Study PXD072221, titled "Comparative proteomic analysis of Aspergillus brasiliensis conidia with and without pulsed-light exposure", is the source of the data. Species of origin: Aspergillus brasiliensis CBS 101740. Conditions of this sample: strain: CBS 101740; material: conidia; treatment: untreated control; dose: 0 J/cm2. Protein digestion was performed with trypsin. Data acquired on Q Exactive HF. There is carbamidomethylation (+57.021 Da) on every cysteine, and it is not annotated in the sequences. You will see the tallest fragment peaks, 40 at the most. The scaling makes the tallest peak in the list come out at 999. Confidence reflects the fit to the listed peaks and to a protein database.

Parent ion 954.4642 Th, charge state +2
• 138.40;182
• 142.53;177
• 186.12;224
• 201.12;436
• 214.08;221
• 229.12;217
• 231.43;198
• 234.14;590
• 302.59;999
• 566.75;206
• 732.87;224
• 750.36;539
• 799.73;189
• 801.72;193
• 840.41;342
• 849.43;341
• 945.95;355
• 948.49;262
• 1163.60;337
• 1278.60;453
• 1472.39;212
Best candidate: DITDGKDSQVVSNSLDSK
Probability correct: 0.90
Calculated mass: 1906.9120 Da | Error: +1.0 ppm | Share of listed intensity explained: 59% | Backbone bonds with an ion: 7 of 17 | From protein: Ribosomal protein S13p/S18e (ASPBRDRAFT_205622, A0A1L9UNP1) | Protein positions: 96-113 | Neutral mass: 1906.914 Da | Order not fixed by the main ion series: D1-I2, T3-K6, S8-Q9, S12-D16, S17-K18
Ion assignments: 234.14 = y2 | 750.36 = y7 | 1278.60 = y12 | 201.12 = a2 | 945.95 = precursor-17^2 | 840.41 = y16^2 | 849.43 = y8 | 1163.60 = y11 | 948.49 = y9 | 186.12 = internal-GK | 229.12 = b2